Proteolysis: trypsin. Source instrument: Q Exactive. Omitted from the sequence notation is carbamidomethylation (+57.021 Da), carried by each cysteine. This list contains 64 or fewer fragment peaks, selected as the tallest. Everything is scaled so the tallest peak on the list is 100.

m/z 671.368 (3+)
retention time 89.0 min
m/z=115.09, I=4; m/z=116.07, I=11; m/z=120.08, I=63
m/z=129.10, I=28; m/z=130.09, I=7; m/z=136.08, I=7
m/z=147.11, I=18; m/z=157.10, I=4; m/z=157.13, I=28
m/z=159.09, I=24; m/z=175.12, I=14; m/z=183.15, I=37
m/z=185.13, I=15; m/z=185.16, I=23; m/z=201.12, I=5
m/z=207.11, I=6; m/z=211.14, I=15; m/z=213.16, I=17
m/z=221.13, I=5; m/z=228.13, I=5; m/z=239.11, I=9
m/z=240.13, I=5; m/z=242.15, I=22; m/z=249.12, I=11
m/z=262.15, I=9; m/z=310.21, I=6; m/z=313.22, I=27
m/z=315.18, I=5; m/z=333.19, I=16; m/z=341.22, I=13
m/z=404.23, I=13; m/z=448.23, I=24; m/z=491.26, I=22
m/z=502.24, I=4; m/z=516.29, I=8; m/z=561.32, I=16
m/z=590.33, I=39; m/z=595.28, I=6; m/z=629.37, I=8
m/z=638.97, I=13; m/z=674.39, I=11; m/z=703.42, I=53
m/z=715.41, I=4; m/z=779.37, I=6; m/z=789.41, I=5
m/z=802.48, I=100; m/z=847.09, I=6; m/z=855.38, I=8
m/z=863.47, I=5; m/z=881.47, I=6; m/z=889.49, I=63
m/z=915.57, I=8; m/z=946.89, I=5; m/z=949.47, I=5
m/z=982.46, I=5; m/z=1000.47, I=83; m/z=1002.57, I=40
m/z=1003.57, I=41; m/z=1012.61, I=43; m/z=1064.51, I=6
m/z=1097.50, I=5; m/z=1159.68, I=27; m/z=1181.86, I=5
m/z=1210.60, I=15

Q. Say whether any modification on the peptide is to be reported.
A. No, none to report.

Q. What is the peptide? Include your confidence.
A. KWGIIDDGDPIVIVSAWK [0.99]

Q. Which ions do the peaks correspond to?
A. 129.10: y1-H2O, 130.09: y1-NH3, 147.11: y1, 159.09: imm(W), 310.21: internal PIV, 315.18: b2, 333.19: y2, 404.23: y3, 491.26: y4, 590.33: y5, 703.42: y6, 802.48: y7, 915.57: y8, 982.46: b9-H2O, 1000.47: b9, 1012.61: y9, 1210.60: b11
Likely also present: ALGVLSQLIWSR, charge 2, m/z 671.90; its peaks: 175.12: y1, 185.13: b2, 242.15: b3, 262.15: y2, 341.22: b4, 448.23: y3, 561.32: y4, 889.49: y7, 1002.57: y8